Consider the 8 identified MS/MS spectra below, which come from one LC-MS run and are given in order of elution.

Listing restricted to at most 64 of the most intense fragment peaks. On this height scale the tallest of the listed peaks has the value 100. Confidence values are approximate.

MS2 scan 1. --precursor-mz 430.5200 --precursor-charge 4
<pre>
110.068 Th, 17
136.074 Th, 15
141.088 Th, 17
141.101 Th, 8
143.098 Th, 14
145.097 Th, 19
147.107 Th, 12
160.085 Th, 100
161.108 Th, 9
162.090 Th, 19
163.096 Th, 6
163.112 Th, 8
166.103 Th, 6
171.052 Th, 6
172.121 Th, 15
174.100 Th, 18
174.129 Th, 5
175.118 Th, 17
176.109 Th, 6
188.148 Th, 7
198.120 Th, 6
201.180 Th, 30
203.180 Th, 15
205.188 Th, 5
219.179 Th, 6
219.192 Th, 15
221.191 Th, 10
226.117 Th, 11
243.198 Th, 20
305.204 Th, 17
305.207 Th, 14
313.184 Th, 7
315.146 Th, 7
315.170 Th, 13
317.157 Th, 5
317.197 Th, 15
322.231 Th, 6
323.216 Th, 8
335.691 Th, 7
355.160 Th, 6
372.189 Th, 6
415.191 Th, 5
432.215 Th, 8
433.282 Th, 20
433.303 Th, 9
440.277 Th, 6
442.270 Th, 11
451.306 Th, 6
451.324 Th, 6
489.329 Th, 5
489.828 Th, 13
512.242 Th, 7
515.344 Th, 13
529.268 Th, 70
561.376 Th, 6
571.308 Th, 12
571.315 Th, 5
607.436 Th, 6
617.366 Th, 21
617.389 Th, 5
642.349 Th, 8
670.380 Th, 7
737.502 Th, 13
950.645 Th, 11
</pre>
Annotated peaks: 175.118 -> y1, 305.207 -> whole tag, 415.191 -> y3-NH3, 432.215 -> y3, 433.282 -> b3 2+, 489.828 -> b4 2+, 512.242 -> y4-NH3, 529.268 -> y4, 642.349 -> y5, 737.502 -> b1
Match: [iTRAQ8plex]-K[iTRAQ8plex]AGLVIPQER
Estimated probability: 99%
Runners-up: none found
Matched intensity: 21% | Backbone bonds with an ion: 7 of 9 | Taxon: Mus musculus | Order not shown by the fragments: A2-G3, Q8-E9

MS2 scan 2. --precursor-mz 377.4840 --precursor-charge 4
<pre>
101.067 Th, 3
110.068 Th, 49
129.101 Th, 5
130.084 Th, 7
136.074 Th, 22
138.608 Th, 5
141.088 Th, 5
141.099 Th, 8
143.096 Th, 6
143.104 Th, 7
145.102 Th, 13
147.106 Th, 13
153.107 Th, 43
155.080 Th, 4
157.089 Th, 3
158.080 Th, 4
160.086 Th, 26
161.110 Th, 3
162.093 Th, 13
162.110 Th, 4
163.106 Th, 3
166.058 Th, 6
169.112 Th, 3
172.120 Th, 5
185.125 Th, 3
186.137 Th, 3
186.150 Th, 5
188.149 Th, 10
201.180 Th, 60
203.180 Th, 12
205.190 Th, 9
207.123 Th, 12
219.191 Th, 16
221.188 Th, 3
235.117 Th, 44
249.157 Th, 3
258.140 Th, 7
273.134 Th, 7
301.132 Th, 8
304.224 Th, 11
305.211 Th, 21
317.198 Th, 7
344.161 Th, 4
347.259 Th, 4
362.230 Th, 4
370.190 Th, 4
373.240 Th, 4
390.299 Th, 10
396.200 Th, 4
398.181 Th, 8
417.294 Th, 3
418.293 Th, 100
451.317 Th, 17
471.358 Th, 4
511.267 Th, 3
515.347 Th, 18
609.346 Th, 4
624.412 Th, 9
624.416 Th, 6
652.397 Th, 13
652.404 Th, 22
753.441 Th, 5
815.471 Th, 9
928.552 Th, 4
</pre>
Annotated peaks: 110.068 -> imm H, 136.074 -> imm Y, 305.211 -> whole tag, 390.299 -> a1, 398.181 -> PHY internal, 418.293 -> b1, 451.317 -> y1, 511.267 -> PHYL internal, 515.347 -> b2, 624.412 -> a3, 652.404 -> b3, 815.471 -> b4, 928.552 -> b5
Match: [iTRAQ8plex]-LPHYLQK[iTRAQ8plex]
Estimated probability: 99%
Runners-up: none found
Matched intensity: 38% | Backbone bonds with an ion: 6 of 6 | Taxon: Mus musculus | Order not shown by the fragments: none

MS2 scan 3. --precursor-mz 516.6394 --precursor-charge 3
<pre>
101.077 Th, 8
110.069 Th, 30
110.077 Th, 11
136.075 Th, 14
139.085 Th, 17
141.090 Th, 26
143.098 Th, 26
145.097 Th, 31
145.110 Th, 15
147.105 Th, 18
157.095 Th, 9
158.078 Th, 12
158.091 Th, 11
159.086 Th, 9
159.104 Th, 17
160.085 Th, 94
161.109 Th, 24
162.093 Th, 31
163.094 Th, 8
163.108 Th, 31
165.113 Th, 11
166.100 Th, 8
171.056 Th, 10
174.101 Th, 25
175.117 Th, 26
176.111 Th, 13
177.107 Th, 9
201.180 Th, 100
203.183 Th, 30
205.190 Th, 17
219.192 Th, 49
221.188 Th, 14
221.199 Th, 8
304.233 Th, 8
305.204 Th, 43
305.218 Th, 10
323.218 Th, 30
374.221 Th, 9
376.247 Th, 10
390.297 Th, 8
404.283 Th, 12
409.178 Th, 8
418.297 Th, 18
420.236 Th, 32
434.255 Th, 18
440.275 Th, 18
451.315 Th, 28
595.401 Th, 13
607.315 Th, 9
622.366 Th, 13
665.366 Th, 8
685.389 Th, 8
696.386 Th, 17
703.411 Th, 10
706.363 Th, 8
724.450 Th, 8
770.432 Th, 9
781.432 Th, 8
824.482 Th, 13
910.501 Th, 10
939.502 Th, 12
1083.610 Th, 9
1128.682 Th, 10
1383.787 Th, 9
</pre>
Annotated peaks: 158.091 -> y1-NH3, 175.117 -> y1, 420.236 -> b1, 696.386 -> y6, 1128.682 -> y7
Match: [iTRAQ8plex]-DK[iTRAQ8plex]GFGFIR
Estimated probability: 90%
Runners-up: none found
Matched intensity: 8% | Backbone bonds with an ion: 3 of 7 | Taxon: Mus musculus | Order not shown by the fragments: G3-I7

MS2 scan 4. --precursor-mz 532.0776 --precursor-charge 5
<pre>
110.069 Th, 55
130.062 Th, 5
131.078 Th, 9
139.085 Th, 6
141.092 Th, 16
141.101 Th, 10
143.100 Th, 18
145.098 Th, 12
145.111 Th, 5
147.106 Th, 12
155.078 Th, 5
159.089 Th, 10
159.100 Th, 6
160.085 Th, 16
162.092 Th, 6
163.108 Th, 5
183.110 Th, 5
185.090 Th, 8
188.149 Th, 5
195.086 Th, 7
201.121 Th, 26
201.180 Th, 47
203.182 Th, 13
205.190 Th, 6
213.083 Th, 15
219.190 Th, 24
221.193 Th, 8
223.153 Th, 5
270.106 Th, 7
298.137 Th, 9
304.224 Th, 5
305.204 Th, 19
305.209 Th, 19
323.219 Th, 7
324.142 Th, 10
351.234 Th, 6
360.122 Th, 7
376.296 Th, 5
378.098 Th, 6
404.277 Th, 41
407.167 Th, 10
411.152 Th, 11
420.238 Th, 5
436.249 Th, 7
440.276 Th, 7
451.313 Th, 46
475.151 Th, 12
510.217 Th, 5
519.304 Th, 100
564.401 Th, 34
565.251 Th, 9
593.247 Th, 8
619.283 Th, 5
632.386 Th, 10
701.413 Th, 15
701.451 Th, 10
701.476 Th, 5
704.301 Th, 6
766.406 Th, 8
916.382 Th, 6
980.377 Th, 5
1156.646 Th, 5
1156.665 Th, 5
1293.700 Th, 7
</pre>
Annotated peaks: 110.069 -> imm H, 159.089 -> imm W, 183.110 -> IS-H2O internal, 195.086 -> HG internal, 201.121 -> IS internal, 270.106 -> GPD internal, 305.209 -> whole tag, 324.142 -> WH internal, 351.234 -> y3 2+, 360.122 -> PDM[Oxidation] internal, 404.277 -> b1, 407.167 -> HGPD internal, 451.313 -> y1, 519.304 -> b2, 564.401 -> y2, 632.386 -> b3, 701.413 -> b4-H2O, 701.451 -> y3, 1156.646 -> y7, 1293.700 -> y8
Match: [iTRAQ8plex]-VDISAPDM[Oxidation]DVHGPDWHLK[iTRAQ8plex]
Estimated probability: 90%
Runners-up: none found
Matched intensity: 51% | Backbone bonds with an ion: 8 of 17 | Taxon: Mus musculus | Order not shown by the fragments: S4-V10, G12-W15

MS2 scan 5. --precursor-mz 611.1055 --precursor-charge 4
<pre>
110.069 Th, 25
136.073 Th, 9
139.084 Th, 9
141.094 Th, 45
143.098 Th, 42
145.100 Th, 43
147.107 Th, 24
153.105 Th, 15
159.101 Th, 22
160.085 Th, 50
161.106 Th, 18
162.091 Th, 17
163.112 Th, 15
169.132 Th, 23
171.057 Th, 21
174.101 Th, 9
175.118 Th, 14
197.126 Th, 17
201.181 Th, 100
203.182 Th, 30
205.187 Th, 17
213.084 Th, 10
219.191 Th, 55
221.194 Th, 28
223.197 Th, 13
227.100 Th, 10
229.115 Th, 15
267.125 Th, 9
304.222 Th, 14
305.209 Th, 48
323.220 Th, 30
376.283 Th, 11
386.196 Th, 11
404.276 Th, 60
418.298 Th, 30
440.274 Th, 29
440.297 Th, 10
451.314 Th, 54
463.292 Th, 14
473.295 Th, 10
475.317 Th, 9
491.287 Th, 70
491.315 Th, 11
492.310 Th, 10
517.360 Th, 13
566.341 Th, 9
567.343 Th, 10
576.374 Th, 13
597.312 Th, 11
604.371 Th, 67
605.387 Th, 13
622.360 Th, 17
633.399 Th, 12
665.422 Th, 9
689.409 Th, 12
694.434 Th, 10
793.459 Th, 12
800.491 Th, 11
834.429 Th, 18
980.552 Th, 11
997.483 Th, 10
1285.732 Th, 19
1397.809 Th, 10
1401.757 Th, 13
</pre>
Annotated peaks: 305.209 -> whole tag, 451.314 -> y1, 463.292 -> a1, 491.287 -> b1, 576.374 -> a2, 604.371 -> b2, 800.491 -> b4
Match: [iTRAQ8plex]-WLPVQDLGTEDK[iTRAQ8plex]K[iTRAQ8plex]
Estimated probability: 85%
Runners-up: none found
Matched intensity: 19% | Backbone bonds with an ion: 4 of 12 | Taxon: Mus musculus | Order not shown by the fragments: P3-V4, Q5-K12

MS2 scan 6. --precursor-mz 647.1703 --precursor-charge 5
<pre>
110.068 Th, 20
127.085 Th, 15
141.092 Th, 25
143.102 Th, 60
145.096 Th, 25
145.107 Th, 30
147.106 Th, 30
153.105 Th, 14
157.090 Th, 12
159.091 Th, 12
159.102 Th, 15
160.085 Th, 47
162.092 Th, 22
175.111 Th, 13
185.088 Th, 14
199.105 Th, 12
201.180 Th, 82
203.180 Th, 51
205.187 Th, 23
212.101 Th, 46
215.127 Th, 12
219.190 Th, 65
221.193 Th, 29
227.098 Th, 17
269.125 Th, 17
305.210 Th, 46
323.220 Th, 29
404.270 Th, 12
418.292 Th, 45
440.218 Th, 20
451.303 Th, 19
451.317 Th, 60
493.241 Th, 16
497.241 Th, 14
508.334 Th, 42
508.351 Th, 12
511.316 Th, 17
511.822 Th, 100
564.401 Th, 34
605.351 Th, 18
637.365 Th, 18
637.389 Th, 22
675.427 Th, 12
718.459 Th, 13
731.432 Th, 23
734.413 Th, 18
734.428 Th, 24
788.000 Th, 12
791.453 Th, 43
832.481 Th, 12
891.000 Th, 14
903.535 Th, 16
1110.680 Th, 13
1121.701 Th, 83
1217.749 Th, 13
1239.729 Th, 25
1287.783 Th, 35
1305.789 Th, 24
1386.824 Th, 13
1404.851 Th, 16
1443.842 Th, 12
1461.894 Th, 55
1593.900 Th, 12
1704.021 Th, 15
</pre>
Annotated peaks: 269.125 -> GPN internal, 305.210 -> whole tag, 418.292 -> b1, 451.317 -> y1, 508.334 -> y2, 511.822 -> b4 2+, 605.351 -> K[iTRAQ8plex]GD internal, 637.389 -> y3, 731.432 -> b9 2+, 734.428 -> y4, 788.000 -> b10 2+, 791.453 -> y5, 1121.701 -> b5, 1287.783 -> b7-H2O, 1305.789 -> b7, 1386.824 -> b8-H2O, 1404.851 -> b8, 1443.842 -> b9-H2O, 1461.894 -> b9, 1704.021 -> b11
Match: [iTRAQ8plex]-IK[iTRAQ8plex]GDVPSVGLEGPNIDLQGPEGK[iTRAQ8plex]
Estimated probability: 99%
Runners-up: none found
Matched intensity: 41% | Backbone bonds with an ion: 13 of 22 | Taxon: Mus musculus | Order not shown by the fragments: K2-D4, P6-S7, G12-Q18

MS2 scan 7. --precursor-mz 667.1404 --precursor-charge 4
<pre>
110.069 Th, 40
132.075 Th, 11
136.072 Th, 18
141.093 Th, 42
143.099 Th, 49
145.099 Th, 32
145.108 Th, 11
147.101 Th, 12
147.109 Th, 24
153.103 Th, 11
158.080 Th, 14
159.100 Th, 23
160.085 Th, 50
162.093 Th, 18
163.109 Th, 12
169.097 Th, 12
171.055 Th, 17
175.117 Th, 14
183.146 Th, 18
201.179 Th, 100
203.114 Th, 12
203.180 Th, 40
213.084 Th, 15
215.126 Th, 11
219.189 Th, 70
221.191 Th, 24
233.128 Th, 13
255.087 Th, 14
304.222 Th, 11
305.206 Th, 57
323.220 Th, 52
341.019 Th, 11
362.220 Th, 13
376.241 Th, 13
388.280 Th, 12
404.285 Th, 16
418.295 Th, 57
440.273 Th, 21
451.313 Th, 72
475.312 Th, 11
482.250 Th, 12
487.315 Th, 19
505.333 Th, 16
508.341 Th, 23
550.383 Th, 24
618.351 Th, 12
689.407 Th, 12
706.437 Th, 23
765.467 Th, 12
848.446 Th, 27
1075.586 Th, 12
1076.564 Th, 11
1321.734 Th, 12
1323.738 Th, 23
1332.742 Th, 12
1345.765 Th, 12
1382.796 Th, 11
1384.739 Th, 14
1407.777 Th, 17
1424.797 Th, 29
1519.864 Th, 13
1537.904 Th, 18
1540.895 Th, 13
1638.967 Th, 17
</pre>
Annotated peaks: 418.295 -> b1, 451.313 -> y1, 487.315 -> b2-H2O, 505.333 -> b2, 550.383 -> y2, 618.351 -> b3-H2O, 848.446 -> b5, 1075.586 -> b7
Match: [iTRAQ8plex]-ISMPDLNLNLK[iTRAQ8plex]GPNVK[iTRAQ8plex]
Estimated probability: 90%
Runners-up: none found
Matched intensity: 16% | Backbone bonds with an ion: 6 of 15 | Taxon: Mus musculus | Order not shown by the fragments: M3-D5, L6-N7, L8-N14

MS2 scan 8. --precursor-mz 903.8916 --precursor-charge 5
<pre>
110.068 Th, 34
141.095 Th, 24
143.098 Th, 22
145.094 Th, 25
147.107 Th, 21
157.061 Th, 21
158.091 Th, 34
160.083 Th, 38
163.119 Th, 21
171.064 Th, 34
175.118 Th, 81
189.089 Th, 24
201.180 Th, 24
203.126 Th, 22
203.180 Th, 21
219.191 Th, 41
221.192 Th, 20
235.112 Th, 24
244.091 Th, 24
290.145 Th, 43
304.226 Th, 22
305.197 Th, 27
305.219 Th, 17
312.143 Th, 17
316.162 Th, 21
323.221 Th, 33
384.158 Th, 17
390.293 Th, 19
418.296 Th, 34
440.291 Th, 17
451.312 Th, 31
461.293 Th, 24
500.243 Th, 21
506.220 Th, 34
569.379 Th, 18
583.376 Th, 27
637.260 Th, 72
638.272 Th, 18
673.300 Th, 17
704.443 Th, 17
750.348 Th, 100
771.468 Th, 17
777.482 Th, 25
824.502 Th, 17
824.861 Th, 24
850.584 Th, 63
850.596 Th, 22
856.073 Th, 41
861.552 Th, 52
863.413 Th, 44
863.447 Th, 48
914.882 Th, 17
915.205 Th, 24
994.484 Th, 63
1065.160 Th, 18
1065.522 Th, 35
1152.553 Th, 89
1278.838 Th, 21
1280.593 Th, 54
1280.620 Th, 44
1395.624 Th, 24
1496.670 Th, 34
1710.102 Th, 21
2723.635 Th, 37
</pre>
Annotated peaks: 158.091 -> y1-NH3, 175.118 -> y1, 244.091 -> DGA internal, 290.145 -> y2, 418.296 -> b1, 506.220 -> y4, 583.376 -> b5 2+, 637.260 -> y5, 750.348 -> y6, 824.502 -> b15 3+, 850.596 -> b2, 856.073 -> b7 2+, 861.552 -> PAFIK[iTRAQ8plex] internal, 863.413 -> y7, 994.484 -> y8, 1065.160 -> b11 2+, 1065.522 -> y9, 1152.553 -> y10, 1278.838 -> b6, 1280.593 -> y12, 1395.624 -> y13, 1496.670 -> y14
Match: [iTRAQ8plex]-LK[iTRAQ8plex]PAFIK[iTRAQ8plex]PYGTVTAANSSFLTDGASAMLIMSEDR
Estimated probability: 99%
Runners-up: none found
Matched intensity: 47% | Backbone bonds with an ion: 19 of 33 | Taxon: Mus musculus | Order not shown by the fragments: P3-F5, P8-T11, V12-A15, N16-L20, G23-A24, S31-E32

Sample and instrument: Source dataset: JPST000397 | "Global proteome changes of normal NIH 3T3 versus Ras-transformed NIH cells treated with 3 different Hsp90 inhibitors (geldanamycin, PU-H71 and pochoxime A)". Sample source (organism): Mus musculus. Recorded for this sample: material: cultured fibroblast cells; time: 24 h treatment; medium: DMEM with 10% fetal bovine serum; mixed in run: normal NIH-3T3 and Ras-transformed NIH-3T3 cells treated with vehicle (DMSO), geldanamycin, PU-H71 or pochoxime A. Protease for the digest: trypsin. Acquisition was done on TripleTOF 5600.